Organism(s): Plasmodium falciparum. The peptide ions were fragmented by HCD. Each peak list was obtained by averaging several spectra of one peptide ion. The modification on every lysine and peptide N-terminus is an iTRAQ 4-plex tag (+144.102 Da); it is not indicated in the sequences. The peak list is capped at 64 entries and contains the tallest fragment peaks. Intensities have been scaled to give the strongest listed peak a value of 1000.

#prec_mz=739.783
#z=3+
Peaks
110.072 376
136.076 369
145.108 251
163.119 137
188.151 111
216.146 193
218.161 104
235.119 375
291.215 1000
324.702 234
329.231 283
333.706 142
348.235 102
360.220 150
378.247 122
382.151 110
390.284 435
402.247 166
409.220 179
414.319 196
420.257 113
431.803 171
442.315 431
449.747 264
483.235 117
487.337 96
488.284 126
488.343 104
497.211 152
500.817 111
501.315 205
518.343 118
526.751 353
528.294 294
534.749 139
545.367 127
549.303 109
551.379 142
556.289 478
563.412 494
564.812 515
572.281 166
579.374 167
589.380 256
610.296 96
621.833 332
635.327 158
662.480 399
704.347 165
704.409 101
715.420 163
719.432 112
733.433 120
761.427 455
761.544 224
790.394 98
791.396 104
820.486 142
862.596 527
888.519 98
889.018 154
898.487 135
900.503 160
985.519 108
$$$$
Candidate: ALLHSAYLDNITVVKK (0.99)
PTMs: only the fixed ones | Elemental formula: C94[13C]9H173N24[15N]3O26 | Share of listed intensity explained: 54%
Peaks accounted for: 291.22 = y1, 563.41 = y2, 662.48 = y3, 761.54 = y4, 862.60 = y5, 431.80 = y5++, 488.34 = y6++, 545.37 = y7++, 888.52 = y13++, 216.15 = b1, 329.23 = b2, 442.32 = b3, 579.37 = b4, 333.71 = b5++, 900.50 = b7, 564.81 = b9++, 621.83 = b10++, 324.70 = b5-H2O++, 719.43 = b6-H2O, 360.22 = b6-H2O++, 188.15 = a1, 414.32 = a3, 551.38 = a4, 409.22 = int. LHSA, 110.07 = imm(H), 136.08 = imm(Y), 145.11 = cleaved tag, 889.02 = y13++ M+1